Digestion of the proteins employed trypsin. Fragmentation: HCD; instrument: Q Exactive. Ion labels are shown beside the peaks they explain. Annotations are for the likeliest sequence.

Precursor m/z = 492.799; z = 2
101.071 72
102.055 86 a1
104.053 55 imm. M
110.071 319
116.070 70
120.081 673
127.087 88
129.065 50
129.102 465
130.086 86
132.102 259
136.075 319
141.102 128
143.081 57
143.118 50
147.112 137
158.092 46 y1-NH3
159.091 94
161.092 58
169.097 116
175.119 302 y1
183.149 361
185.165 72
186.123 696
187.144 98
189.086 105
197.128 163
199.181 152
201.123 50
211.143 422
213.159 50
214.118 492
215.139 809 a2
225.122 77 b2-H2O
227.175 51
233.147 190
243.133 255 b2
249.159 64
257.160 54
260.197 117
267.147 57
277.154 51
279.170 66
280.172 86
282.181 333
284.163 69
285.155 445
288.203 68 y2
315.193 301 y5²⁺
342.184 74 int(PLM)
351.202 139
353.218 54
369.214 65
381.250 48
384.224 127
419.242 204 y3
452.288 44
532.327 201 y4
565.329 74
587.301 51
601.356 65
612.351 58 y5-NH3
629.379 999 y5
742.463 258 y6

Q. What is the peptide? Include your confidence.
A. EILPLMLR, secure

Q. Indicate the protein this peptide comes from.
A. Uncharacterized protein, isoform A (Dmel\CG15611, A1ZAQ4), residues 226 to 233 (shared; other genes: 1).